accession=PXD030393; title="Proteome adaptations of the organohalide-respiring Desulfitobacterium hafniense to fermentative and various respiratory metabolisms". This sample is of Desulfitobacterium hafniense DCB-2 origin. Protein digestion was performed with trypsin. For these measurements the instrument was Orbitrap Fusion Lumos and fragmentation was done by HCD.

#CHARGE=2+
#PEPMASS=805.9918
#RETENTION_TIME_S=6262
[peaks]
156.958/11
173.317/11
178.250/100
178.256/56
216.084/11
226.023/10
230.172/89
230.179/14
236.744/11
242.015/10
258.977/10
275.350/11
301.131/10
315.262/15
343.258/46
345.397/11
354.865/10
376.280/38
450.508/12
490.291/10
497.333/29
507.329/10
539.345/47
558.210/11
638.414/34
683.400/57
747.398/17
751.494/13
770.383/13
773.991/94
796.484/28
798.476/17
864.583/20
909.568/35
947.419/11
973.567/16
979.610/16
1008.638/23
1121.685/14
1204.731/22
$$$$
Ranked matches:
* [+229.1629]-LM[+15.9949]AADILVYK[+229.1629], secure
Modifications: a TMT 6/10/11-plex tag on the N-terminus, oxidation on M2 and a TMT 6/10/11-plex tag on K10
Theoretical neutral mass: 1609.9519 Da
Precursor error: +10.6 ppm
Matched intensity: 65%
Bond coverage: 8 of 9
Species: Desulfitobacterium hafniense
Termini: one end was not made by the enzyme
Peak labels:
376.280	y1
539.345	y2
638.414	y3
751.494	y4
864.583	y5
979.610	y6
1121.685	y8
343.258	b1
490.291	b2
747.398	b5
973.567	b7
1204.731	y9-CH4SO
497.333	b3-CH4SO
683.400	b5-CH4SO
796.484	b6-CH4SO
909.568	b7-CH4SO
1008.638	b8-CH4SO
315.262	a1
773.991	precursor-CH4SO(2+)
230.172	tag ion